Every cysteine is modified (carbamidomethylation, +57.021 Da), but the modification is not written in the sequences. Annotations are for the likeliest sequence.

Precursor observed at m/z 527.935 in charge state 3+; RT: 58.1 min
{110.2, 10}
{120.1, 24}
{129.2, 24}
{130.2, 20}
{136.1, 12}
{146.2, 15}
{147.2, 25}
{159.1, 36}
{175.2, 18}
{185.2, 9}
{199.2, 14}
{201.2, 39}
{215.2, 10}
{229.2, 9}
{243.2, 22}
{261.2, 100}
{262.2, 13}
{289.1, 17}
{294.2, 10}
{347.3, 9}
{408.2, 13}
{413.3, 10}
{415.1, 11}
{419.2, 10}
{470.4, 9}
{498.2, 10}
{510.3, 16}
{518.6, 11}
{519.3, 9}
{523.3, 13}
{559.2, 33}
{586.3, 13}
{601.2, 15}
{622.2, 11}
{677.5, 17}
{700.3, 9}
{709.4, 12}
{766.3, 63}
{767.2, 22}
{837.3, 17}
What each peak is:
110.2: H immonium
147.2: y1
159.1: W immonium
201.2: a2
229.2: b2 or y2-NH3
347.3: y3
419.2: b7 2+
559.2: y5
677.5: y11 2+
700.3: b6
709.4: b12-H2O 2+
837.3: b7
Putative peptide: DLDKLDHWPDTVK
Match confidence: confident
Mods: none
Monoisotopic mass: 1580.7835 Da
Intensity explained: 30%
Bond coverage: 6 of 12
Order not fixed by the main ion series: D1-L2, D3-D6, P9-D10, T11-V12

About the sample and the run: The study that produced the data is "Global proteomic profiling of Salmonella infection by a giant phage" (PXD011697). The sample under study is from Salmonella phage SPN3US. Sample conditions: material: cells; medium: M9CA medium with glucose. The sample was digested using trypsin. The instrument was Orbitrap Fusion Lumos. Fragments were measured at unit resolution, so match them within 0.5 m/z.